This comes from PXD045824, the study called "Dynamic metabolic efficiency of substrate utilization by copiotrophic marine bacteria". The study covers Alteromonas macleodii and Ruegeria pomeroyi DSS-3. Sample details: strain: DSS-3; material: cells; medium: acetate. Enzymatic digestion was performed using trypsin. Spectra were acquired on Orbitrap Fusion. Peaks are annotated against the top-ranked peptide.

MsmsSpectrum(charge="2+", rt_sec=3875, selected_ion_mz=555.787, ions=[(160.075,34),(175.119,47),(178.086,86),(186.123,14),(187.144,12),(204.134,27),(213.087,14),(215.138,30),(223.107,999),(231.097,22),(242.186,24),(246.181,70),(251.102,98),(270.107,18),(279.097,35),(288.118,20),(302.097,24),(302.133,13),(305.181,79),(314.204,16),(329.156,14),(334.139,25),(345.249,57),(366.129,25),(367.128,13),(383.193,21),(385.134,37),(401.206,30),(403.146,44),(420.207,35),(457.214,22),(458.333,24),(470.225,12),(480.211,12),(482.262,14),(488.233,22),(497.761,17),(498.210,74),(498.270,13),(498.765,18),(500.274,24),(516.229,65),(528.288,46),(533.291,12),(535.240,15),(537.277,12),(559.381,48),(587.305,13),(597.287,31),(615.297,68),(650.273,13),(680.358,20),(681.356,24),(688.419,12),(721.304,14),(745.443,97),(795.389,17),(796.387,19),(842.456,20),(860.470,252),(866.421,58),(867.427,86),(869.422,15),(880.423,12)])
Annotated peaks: y2 +VK = 246.18, y3 +V = 345.25, y4 +L = 458.33, y5 +T = 559.38, y6 +E = 688.42, y7 +G = 745.44, y8 +D = 860.47, b2 +SY = 251.10, b3 +D = 366.13, y8-H2O = 842.46, a2 = 223.11, int. TL-CO = 187.14, int. ET-H2O = 213.09, int. TL = 215.14, int. ET = 231.10, int. GET-H2O = 270.11, int. YD = 279.10, int. GET = 288.12, int. DGE = 302.10, int. TLV = 314.20, int. GETL = 401.21, int. DGET = 403.15
Interpretation: SYDGETLVVK [99%]
Modifications: none
Theoretical neutral mass: 1109.5605 Da
Matched intensity: 61%
Source protein: Spermidine/putrescine import ATP-binding protein PotA (potA, Q5LMU0)
Residues: 25-34
Species: Ruegeria pomeroyi
Precursor neutral mass: 1109.559 Da